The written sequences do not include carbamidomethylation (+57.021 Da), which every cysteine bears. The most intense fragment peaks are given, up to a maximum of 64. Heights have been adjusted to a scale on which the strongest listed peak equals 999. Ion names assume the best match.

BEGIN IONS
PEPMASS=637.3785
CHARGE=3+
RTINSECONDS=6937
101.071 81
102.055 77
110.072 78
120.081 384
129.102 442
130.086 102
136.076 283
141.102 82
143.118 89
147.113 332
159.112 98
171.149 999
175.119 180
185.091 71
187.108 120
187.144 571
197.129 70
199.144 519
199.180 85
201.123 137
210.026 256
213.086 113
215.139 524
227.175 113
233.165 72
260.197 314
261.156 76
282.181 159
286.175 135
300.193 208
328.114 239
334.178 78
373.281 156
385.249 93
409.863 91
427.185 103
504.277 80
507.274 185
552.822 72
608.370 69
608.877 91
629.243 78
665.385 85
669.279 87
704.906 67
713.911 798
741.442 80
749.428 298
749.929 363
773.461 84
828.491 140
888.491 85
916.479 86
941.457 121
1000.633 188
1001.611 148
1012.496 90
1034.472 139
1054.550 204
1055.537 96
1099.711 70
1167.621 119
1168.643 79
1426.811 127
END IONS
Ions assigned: 147.113 [y1+], 260.197 [y2+], 373.281 [y3+], 187.144 [y3++], 1000.633 [y9+], 1099.711 [y10+], 665.385 [y12++], 1426.811 [y13+], 713.911 [y13++], 749.428 [y14++], 199.144 [b2+], 300.193 [b3+], 129.102 [y1-H2O+], 130.086 [y1-NH3+], 704.906 [y13-H2O++], 282.181 [b3-H2O+], 171.149 [a2+], 159.112 [internal-VS-CO], 185.091 [internal-PD-CO], 187.108 [internal-VS], 197.129 [internal-TL-H2O], 199.180 [internal-II-CO], 201.123 [internal-VT], 213.086 [internal-PD], 215.139 [internal-TL], 227.175 [internal-II], 286.175 [internal-TLA], 328.114 [internal-PDD], 427.185 [internal-PDDV], 629.243 [internal-PDDVSD], 749.929 [y14++ M+1]
Plausible peptides:
* VVTLAPDDVSDKAIILLK: 99%
Mods: none | Molecular formula: C87H152N20O27 | Theoretical neutral mass: 1909.1136 Da | Precursor mass error: +0.0 ppm | Matched intensity: 66% | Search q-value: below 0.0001 | Order taken from the database: S10-I15

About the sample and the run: The sample under study is from Dreissena rostriformis bugensis. Recorded for this sample: material: digestive gland. Digested with trypsin. The experiment used Q Exactive HF-X as its mass spectrometer.